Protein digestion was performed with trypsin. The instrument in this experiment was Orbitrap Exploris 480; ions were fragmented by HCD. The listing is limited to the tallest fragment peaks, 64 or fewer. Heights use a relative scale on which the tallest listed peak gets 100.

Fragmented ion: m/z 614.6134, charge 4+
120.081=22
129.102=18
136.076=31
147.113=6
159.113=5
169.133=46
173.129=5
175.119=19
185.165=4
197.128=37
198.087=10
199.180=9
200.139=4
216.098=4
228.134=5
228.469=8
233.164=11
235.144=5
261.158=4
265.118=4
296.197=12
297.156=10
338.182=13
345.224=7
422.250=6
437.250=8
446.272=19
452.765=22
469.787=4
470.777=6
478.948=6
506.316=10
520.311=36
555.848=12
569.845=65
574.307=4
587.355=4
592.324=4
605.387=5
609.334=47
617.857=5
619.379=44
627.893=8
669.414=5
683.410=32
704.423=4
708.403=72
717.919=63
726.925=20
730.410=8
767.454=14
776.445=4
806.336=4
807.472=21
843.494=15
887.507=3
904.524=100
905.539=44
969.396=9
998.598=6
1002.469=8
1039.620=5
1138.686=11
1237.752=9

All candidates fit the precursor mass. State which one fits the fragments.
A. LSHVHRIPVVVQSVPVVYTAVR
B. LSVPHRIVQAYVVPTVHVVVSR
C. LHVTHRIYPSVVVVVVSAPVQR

Choice A (LSHVHRIPVVVQSVPVVYTAVR). In terms of matched b and y ions, the counts are 23 for A, 4 for B and 1 for C.

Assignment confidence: 0.99
Ions assigned:
y(8)	904.524
y(6)	708.403
b(10)^2+	569.845
b(13)-H2O^2+	717.919
y(5)	609.334
int. PV-CO	169.133
b(11)^2+	619.379
int. PV	197.128
b(9)^2+	520.311
b(12)^2+	683.410
imm(Y)	136.076
y(8)^2+	452.765
y(7)	807.472
b(13)^2+	726.925
y(1)	175.119
y(4)	446.272
b(7)	843.494
b(14)-H2O^2+	767.454
b(3)	338.182
int. PVV	296.197
b(10)	1138.686
int. VHRI	506.316
int. QS-H2O	198.087
b(11)	1237.752
b(6)	730.410
b(4)	437.250
y(3)	345.224
b(7)^2+	422.250
b(8)^2+	470.777
b(9)	1039.620
int. VQ	228.134
a(2)	173.129
b(5)	574.307
int. QS	216.098
int. YT	265.118
int. VQ-CO	200.139